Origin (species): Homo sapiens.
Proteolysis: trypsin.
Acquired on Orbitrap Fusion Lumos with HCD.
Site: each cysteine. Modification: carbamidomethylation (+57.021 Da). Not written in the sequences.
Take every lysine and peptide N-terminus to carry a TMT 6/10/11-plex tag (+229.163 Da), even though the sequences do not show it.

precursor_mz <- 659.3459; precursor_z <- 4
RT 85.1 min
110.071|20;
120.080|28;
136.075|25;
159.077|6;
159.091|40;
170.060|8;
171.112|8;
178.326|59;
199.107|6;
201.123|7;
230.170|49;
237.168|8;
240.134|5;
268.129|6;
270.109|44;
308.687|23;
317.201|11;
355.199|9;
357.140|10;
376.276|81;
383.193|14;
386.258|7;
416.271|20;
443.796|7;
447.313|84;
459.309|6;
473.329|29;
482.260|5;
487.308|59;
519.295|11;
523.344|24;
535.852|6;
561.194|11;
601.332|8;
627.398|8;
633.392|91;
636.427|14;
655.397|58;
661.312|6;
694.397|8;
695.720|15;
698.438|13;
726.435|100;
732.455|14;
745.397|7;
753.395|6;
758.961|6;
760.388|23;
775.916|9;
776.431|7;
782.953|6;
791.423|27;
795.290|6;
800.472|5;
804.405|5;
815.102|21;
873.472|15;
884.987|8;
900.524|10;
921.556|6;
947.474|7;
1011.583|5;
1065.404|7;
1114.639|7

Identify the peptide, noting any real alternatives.
  SVAPAAPTSCDFSPGDLVWAK | 0.99

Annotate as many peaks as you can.
y1 376.276, y2 447.313, y3 633.392, y4 732.455, y8 1114.639, b1 317.201, b2 416.271, b3 487.308, b5 655.397, b6 726.435, y3-NH3 2+ 308.687, a3 459.309, a5 627.398, a6 698.438, int VA 171.112, int PT 199.107, int APA 240.134, int PGD 270.109, int SPGD 357.140, int PGDL 383.193, int PGDLV 482.260, int PTSCD 561.194, F immonium 120.080, W immonium 159.091, tag ion 230.170

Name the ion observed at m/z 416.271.
The peak at m/z 416.271 is the ion b2, which here means the first 2 residues (SV), charge 1+.

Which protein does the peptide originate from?
DNA mismatch repair protein Msh6 (MSH6, P52701), residues 79 to 99.

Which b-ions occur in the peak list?
b1, b2, b3, b5 and b6.

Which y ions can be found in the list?
y1, y2, y3, y4 and y8.